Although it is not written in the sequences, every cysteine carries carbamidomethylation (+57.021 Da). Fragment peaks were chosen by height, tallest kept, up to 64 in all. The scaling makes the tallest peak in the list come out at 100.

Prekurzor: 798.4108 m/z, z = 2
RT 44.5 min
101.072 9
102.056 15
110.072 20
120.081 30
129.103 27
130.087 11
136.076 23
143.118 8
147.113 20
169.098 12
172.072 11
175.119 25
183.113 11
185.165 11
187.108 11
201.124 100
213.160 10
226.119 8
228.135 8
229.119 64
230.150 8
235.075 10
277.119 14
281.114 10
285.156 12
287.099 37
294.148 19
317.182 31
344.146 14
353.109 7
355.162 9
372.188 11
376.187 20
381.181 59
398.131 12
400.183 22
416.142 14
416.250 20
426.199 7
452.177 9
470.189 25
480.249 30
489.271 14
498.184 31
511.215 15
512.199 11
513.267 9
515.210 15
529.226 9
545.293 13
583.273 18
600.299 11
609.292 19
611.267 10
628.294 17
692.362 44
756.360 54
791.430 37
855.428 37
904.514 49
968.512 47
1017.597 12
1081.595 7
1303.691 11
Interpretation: VEDGNILVFQ[Deamidated]VSM[Oxidation]K
Confidence: 0.99
Runners-up: none
Molecular formula: C70H114N16O24S
Intensity explained: 81%
Bond coverage: 11 of 13
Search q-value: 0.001
Organism: Saccharomyces cerevisiae
Order not fixed by the main ion series: V1-E2, G4-N5
Assignments:
147.113: y1
294.148: y2
381.181: y3
480.249: y4
609.292: y5
756.360: y6
855.428: y7
968.512: y8
1081.595: y9
229.119: b2
344.146: b3
515.210: b5
628.294: b6
129.103: y1-H2O
130.087: y1-NH3
230.150: y2-CH4SO
277.119: y2-NH3
317.182: y3-CH4SO
416.250: y4-CH4SO
545.293: y5-CH4SO
692.362: y6-CH4SO
791.430: y7-CH4SO
904.514: y8-CH4SO
1017.597: y9-CH4SO
1303.691: y12-CH4SO
498.184: b5-NH3
611.267: b6-NH3
201.124: a2
600.299: a6
169.098: internal VS-H2O
172.072: internal GN
185.165: internal LV-CO
187.108: internal VS
213.160: internal LV
228.135: internal NI
235.075: internal SM[Oxidation]
285.156: internal GNI
287.099: internal DGN
376.187: internal VFQ[Deamidated]
400.183: internal DGNI
416.142: internal EDGN
489.271: internal LVFQ[Deamidated]
102.056: imm E
120.081: imm F

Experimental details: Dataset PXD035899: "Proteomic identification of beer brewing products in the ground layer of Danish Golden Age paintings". The digestion used trypsin. Data were collected with HCD fragmentation on Q Exactive HF.